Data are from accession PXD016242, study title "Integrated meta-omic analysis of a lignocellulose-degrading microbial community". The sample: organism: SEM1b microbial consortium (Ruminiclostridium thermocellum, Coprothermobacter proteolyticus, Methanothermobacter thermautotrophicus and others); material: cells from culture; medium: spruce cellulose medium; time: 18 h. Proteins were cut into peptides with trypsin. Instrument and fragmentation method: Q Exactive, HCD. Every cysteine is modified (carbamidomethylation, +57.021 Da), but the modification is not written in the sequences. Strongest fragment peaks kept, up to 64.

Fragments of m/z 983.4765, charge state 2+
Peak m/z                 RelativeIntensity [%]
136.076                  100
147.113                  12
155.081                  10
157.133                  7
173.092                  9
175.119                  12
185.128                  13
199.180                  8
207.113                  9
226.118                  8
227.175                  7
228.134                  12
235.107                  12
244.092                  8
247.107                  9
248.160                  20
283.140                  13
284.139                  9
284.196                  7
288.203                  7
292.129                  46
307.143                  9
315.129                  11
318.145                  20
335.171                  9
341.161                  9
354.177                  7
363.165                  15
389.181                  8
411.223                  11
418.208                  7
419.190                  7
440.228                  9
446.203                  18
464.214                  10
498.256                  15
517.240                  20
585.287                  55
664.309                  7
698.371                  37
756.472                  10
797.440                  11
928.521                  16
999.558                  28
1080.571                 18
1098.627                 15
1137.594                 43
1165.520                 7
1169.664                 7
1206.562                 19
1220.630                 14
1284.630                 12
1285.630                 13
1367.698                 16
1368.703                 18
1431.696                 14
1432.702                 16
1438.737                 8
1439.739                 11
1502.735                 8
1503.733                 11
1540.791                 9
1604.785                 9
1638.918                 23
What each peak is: 147.113 (y1 +K), 248.160 (y2 +T), 411.223 (y3 +Y), 498.256 (y4 +S), 585.287 (y5 +S), 698.371 (y6 +I), 797.440 (y7 +V), 1080.571 (y9 +PW), 1137.594 (y10 +G), 1284.630 (y11 +M[Oxidation]), 1431.696 (y12 +F), 1502.735 (y13 +A), 292.129 (b3 +GAY), 363.165 (b4 +A), 464.214 (b5 +T), 1220.630 (y11-CH4SO), 1367.698 (y12-CH4SO), 1438.737 (y13-CH4SO), 446.203 (b5-H2O), 517.240 (b6-H2O), 664.309 (b7-H2O), 335.171 (a4), 155.081 (internal GP), 173.092 (internal AT), 207.113 (internal AY-CO), 235.107 (internal AY), 284.139 (internal PW), 341.161 (internal GPW), 440.228 (internal GPWV), 136.076 (imm. Y), 1285.630 (y11 isotope), 1368.703 (y12-CH4SO isotope), 1432.702 (y12 isotope), 1439.739 (y13-CH4SO isotope), 1503.733 (y13 isotope)
ID: GAYATAFM[Oxidation]GPWVISSYTK, probability 99%
Mods: oxidation on M8; Calculated mass: 1964.9342 Da; Matched intensity: 67%; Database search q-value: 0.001; Species: Acetivibrio thermocellus; Measured neutral mass: 1964.938 Da; Residues whose order the peaks leave open: G1-Y3, P10-W11